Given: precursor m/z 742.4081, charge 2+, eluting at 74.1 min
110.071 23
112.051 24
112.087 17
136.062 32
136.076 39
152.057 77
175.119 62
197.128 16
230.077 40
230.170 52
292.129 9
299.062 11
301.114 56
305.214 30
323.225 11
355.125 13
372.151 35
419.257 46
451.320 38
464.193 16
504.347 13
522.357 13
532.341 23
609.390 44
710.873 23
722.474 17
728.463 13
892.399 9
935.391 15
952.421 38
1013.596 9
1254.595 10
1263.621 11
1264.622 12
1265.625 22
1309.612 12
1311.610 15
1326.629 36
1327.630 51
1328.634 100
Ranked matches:
1. NDAAVYQISAK[+304.2071]: 99%
Calculated monoisotopic mass: 1482.8003 Da
Mass error: +0.9 ppm
Share of listed intensity explained: 31%
Bond coverage: 8 of 10
Source protein: Alpha-protein kinase 2 (ALPK2, Q86TB3)
Residues: 80-90
Species: Homo sapiens
Neutral mass: 1482.802 Da
Residues whose order the peaks leave open: N1-D2, Y6-Q7
Fragment matches: y1+ +K[+304.2071] (451.320), y2+ +A (522.357), y3+ +S (609.390), y4+ +I (722.474), y6+ +YQ (1013.596), b2+ +ND (230.077), b3+ +A (301.114), b4+ +A (372.151), y2-H2O+ (504.347), b4-NH3+ (355.125), imm. Y (136.076), cleaved tag (305.214)

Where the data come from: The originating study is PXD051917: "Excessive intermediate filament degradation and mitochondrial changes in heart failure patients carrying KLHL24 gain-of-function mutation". The sample under study is from Homo sapiens. Enzymatic digestion was performed using trypsin. Mass spectrometer Orbitrap Exploris 480, fragmentation HCD.